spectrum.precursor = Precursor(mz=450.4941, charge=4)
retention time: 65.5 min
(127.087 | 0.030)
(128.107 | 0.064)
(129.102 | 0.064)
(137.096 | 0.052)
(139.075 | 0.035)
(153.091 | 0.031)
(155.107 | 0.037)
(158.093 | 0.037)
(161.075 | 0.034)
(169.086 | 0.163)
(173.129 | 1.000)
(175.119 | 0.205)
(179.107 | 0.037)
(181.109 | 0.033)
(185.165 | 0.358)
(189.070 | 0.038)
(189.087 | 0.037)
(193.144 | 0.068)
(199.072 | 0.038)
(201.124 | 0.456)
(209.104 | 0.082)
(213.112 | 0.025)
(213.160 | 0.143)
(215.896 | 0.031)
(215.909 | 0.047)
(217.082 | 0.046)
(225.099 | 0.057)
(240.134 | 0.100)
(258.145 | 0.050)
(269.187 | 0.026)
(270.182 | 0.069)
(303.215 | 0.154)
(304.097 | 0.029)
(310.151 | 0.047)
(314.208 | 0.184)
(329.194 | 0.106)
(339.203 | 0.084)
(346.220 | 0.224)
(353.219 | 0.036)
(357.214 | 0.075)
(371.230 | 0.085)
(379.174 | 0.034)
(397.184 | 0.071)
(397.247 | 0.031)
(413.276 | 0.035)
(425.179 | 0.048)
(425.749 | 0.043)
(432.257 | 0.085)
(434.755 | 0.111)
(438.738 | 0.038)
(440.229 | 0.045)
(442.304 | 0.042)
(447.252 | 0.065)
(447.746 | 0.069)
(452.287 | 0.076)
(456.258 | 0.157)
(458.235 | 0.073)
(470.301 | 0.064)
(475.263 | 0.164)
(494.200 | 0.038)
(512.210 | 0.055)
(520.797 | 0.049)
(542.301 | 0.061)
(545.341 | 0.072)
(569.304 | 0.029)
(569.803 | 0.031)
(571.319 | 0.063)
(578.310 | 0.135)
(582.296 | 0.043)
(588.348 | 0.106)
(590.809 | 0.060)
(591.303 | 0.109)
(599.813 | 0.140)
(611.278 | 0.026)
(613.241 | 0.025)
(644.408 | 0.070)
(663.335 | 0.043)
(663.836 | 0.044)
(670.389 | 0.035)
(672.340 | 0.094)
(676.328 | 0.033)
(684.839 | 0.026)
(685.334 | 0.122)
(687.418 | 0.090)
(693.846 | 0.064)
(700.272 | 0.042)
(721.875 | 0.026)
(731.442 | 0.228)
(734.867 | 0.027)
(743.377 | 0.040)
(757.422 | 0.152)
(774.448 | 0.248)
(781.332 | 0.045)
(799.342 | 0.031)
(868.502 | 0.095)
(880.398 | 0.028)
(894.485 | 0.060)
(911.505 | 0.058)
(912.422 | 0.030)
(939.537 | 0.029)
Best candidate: TVIVGMDTAHSVLEK[+43.0058]R
Assignment confidence: probable
Formula: C76H131N23O25S | Monoisotopic mass: 1797.9407 Da | Mass error: +3.6 ppm | Matched intensity: 65% | Cleavages seen: 13 of 15 | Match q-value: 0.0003
Peak annotations:
- y1, 175.119
- y2, 346.220
- y3, 475.263
- y4, 588.348
- y5, 687.418
- y6, 774.448
- y7, 911.505
- y7^2, 456.258
- y9^2, 542.301
- y10^2, 599.813
- y12^2, 693.846
- y13^2, 743.377
- b2, 201.124
- b3, 314.208
- b4, 413.276
- b5, 470.301
- y1-NH3, 158.093
- y2-NH3, 329.194
- y3-NH3, 458.235
- y4-NH3, 571.319
- y5-NH3, 670.389
- y6-NH3, 757.422
- y7-NH3, 894.485
- y7-H2O^2, 447.252
- y7-NH3^2, 447.746
- y10-H2O^2, 590.809
- y10-NH3^2, 591.303
- y12-H2O^2, 684.839
- y12-NH3^2, 685.334
- y13-NH3^2, 734.867
- b5-H2O, 452.287
- a2, 173.129
- a5, 442.304
- internal-GM-CO, 161.075
- internal-AH-CO, 181.109
- internal-VI-CO, 185.165
- internal-GM, 189.070
- internal-DT-CO, 189.087
- internal-DT-H2O, 199.072
- internal-AH, 209.104
- internal-VI, 213.160
- internal-DT, 217.082
- internal-HS, 225.099
- internal-IVG, 270.182
- internal-GMD, 304.097
- internal-TAH, 310.151
- internal-TAHS, 397.184
- internal-DTAH, 425.179

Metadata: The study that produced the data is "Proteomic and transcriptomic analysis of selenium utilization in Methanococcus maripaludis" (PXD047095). Derived from Methanococcus maripaludis. Experimental condition: strain: JJ (DSM 2067); genome: CP026606; material: cells; medium: McSe medium. Enzyme used for proteolysis: trypsin. Fragmentation by HCD; spectra measured on Q Exactive.